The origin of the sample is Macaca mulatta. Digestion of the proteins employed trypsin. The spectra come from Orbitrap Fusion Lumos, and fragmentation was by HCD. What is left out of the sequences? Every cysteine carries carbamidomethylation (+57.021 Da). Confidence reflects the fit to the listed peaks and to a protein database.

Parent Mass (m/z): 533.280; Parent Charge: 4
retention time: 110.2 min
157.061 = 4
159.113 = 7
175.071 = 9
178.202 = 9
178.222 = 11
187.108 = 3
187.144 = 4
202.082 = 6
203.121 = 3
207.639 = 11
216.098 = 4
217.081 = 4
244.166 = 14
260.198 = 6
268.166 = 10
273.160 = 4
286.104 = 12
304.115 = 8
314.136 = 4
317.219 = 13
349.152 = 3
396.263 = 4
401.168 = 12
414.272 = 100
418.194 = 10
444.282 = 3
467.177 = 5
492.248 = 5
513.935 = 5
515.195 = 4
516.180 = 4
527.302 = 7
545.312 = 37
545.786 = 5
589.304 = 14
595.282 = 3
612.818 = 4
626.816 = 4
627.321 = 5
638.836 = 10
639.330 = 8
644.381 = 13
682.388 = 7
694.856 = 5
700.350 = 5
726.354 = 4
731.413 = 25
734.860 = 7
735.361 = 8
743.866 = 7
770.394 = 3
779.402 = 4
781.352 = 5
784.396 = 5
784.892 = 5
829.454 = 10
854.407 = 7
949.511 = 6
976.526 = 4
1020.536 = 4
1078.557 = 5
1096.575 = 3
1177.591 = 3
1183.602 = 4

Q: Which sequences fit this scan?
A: SSEYKWKETLFSVMPGLK (0.99)

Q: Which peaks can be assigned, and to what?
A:
414.272 y4
545.312 y5
731.413 y7
644.381 y6
317.219 y3
286.104 b3-H2O
207.639 y4 2+
268.166 int. PGL
175.071 b2
735.361 b12-H2O 2+ iso1
304.115 b3
743.866 b12 2+
734.860 b12-H2O 2+
159.113 y3 2+
260.198 y2
700.350 b11 2+
467.177 b4
627.321 b10 2+ iso1
784.892 b13-NH3 2+
781.352 b6
784.396 b13-H2O 2+
626.816 b10 2+
396.263 y4-H2O
273.160 y5 2+
217.081 int. SE
157.061 b2-H2O
187.108 int. SV
Probable second peptide in the scan: FKSEFSQVSNFFTHSLPK (4+), giving y2 244.166, y4 444.282, b4 492.248, y6 682.388, y7 829.454, b7 854.407, y8 976.526